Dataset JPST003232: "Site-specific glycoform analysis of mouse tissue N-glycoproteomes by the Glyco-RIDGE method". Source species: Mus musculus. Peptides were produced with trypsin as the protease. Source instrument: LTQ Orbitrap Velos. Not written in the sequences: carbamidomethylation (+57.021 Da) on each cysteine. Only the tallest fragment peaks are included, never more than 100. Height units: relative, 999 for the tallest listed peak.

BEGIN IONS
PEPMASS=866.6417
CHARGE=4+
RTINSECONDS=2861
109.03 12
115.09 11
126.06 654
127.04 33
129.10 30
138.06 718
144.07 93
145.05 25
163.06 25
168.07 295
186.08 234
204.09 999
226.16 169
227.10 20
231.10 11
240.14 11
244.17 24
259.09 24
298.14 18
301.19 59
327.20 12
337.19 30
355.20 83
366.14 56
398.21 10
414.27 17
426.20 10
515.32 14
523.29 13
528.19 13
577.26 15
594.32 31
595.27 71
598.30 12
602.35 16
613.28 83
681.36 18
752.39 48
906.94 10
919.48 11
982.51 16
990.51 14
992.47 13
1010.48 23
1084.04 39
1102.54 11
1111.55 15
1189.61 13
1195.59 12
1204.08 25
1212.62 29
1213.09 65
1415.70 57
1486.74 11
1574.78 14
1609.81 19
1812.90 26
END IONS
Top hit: EEPKEPAASAPEAQANSTLGPK carrying about 1241 Da of N-glycan of unsettled composition
Estimated confidence: highly likely
Could also be: n/a
Fragment matches:
HexNAc	204.09
HexNAc fragment	138.06
HexNAc-2H2O	168.07
HexNAc-H2O	186.08
y2-H2O	226.16
HexNAc fragment	144.07
b5	613.28
internal EPK	355.20
b5-H2O	595.27
Y1 2+	1213.09
y3	301.19
HexHexNAc	366.14
internal PKEPAA	594.32
y1-H2O	129.10
internal EPK-H2O	337.19
y12	1212.62
b2	259.09
y2	244.17
b10	1010.48
internal EP	227.10
y17	1609.81
b5-H2O 2+	298.14
y4	414.27
y6	602.35
y20 2+	982.51
Y0 2+	1111.55
y5	515.32
b10-H2O	992.47
internal PKEPA	523.29
Hex2HexNAc	528.19
y12-NH3	1195.59
y12-NH3 2+	598.30
a2	231.10
internal PAA	240.14
internal PEAQ	426.20
internal PAASA	398.21